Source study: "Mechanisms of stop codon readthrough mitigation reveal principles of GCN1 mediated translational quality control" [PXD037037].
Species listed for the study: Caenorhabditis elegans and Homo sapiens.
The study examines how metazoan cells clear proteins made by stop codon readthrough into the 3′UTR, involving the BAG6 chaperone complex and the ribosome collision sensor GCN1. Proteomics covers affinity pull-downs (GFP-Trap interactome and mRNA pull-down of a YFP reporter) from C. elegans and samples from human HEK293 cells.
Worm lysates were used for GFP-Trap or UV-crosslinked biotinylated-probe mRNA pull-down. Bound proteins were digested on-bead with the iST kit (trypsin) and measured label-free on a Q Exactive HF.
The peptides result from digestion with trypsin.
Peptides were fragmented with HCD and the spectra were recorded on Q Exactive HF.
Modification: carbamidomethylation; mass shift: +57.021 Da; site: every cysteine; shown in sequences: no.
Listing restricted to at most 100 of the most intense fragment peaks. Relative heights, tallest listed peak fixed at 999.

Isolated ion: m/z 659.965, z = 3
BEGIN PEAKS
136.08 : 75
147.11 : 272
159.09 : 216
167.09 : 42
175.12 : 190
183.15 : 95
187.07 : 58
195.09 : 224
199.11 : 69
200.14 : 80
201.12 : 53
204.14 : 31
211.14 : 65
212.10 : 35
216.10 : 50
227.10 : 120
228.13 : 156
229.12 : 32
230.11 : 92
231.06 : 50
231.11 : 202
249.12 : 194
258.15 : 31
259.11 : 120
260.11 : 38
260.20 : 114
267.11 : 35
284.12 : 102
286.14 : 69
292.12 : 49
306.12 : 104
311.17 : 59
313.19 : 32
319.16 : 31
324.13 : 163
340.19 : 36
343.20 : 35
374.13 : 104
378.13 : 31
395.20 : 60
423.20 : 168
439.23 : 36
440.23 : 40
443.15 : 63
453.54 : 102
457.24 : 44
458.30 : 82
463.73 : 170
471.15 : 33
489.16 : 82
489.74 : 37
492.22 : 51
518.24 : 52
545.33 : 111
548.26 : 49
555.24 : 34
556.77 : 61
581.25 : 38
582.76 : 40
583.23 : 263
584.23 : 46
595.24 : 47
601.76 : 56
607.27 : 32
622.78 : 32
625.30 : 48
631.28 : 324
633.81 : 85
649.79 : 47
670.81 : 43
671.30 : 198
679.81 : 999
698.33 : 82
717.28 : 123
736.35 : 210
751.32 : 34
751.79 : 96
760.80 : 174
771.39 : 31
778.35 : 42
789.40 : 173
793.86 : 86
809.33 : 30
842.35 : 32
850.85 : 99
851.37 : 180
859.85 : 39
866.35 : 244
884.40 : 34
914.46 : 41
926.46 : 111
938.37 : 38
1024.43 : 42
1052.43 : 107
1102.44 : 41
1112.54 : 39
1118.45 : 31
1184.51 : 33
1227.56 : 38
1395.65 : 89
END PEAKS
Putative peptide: HGEVCPADWHEDSPTIK [0.99]
Chemical formula: C85H124N24O29S
Calculated monoisotopic mass: 1976.8687 Da
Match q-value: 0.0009
Source protein: Probable peroxiredoxin prdx-3 (prdx-3, Q21824)
Organism: Caenorhabditis elegans
Observed mass: 1976.873 Da
Order taken from the database: H1-G2, P6-A7, E11-D12
Peak labels:
147.11 y1
583.23 b5
866.35 b8
195.09 b2
159.09 immonium W
760.80 b13(2+)
789.40 y7
463.73 y8(2+)
423.20 b4
324.13 b3
717.28 b12(2+)
260.20 y2
926.46 y8
545.33 y5
1052.43 b9
306.12 b3-18
284.12 internal PAD
850.85 b15-18(2+)
751.79 b13-18(2+)
1395.65 y12
698.33 y12(2+)
458.30 y4
199.11 internal PT
286.14 internal GEV
556.77 y9(2+)
395.20 y7(2+)
187.07 internal GE
201.12 internal EV-28
292.12 b5(2+)
548.26 y9-17(2+)
595.24 b10(2+)
167.09 a2
1024.43 a9
778.35 y13(2+)
1112.54 y9
859.85 b15(2+)
1227.56 y10
260.11 internal VC
267.11 internal HE
212.10 b4(2+)
555.24 a5
751.32 b7
229.12 internal EV
771.39 y7-18
809.33 b14(2+)